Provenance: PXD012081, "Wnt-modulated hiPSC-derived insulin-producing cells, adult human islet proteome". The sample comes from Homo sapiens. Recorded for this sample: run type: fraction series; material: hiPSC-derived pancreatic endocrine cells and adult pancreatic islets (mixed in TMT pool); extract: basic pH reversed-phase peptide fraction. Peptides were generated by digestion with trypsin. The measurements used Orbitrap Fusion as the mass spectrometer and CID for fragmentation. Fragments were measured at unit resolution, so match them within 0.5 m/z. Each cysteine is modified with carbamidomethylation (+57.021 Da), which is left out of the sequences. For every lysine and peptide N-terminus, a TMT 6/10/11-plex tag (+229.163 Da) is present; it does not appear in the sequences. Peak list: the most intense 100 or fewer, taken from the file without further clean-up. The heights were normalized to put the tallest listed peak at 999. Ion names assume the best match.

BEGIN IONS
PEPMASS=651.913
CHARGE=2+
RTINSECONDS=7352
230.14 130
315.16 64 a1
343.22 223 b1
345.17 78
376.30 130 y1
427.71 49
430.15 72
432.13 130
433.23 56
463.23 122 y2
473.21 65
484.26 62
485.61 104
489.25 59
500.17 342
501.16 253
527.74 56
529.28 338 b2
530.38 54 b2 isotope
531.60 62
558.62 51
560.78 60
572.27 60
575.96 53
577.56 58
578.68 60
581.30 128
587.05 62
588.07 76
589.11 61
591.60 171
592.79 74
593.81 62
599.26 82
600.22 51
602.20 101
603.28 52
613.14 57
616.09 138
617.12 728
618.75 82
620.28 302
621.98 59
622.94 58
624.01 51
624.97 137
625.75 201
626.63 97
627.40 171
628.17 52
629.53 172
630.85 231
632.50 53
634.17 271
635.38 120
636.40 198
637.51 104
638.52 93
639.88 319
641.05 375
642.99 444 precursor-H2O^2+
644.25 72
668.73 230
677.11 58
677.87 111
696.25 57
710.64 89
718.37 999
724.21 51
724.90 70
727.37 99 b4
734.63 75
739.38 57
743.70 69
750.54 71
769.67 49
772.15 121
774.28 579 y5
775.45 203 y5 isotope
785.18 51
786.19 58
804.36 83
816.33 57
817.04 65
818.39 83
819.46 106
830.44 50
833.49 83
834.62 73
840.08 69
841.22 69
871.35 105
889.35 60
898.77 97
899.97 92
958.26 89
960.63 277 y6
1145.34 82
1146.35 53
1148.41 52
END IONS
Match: LWPTLSK
Confidence in the match: good, 95%
Formula: C57[13C]8H105N11[15N]2O14
Calculated monoisotopic mass: 1301.8113 Da
Explained intensity: 19%
Backbone bonds with an ion: 5 of 6
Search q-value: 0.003
Precursor neutral mass: 1301.811 Da
Order not fixed by the main ion series: P3-T4